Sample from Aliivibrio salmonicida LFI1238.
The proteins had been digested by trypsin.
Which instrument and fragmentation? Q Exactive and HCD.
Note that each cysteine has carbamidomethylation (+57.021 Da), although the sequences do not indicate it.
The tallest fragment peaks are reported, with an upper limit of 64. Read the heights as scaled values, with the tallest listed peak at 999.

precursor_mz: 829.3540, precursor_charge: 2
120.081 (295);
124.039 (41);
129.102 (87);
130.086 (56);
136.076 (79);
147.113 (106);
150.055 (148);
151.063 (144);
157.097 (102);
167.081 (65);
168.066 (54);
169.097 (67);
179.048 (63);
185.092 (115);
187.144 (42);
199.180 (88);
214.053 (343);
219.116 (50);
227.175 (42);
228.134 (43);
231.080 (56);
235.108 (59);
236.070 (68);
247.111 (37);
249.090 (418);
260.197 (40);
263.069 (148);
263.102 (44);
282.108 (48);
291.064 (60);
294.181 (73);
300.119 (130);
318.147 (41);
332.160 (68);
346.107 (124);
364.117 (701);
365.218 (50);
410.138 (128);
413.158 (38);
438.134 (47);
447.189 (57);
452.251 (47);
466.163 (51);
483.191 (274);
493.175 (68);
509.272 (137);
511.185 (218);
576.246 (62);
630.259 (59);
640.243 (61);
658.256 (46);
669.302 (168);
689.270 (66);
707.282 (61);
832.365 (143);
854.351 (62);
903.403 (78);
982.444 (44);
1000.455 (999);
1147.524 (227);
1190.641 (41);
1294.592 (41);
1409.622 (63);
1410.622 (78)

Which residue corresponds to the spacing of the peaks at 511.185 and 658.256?
The step is 147.071; phenylalanine (F) has residue mass 147.068 and matches it.

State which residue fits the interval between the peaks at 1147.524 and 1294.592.
The residue mass of phenylalanine (F) is 147.068, which matches the gap of 147.068.

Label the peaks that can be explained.
120.081 = Imm-F; 129.102 = y1-18; 130.086 = y1-17; 136.076 = Imm-Y; 147.113 = y1; 169.097 = internal PA; 185.092 = b2-64; 231.080 = b2-18; 235.108 = internal AY; 249.090 = b2; 263.069 = internal M(+15.99)D; 263.102 = internal DF; 294.181 = y2; 300.119 = b3-64; 332.160 = internal PAY; 346.107 = b3-18; 364.117 = b3; 365.218 = y3; 410.138 = internal M(+15.99)DF; 447.189 = b4-64; 452.251 = y4; 483.191 = a4; 493.175 = b4-18; 509.272 = y5; 511.185 = b4; 630.259 = a5; 640.243 = b5-18; 658.256 = b5; 669.302 = y6; 832.365 = y7; 903.403 = y8; 982.444 = y9-18; 1000.455 = y9; 1147.524 = y10; 1294.592 = y11; 1409.622 = y12; 1410.622 = y12 iso1

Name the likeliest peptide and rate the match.
#1 TM(+15.99)DFFPAYCGSAFK (0.99)

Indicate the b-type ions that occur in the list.
b2, b3, b4 and b5.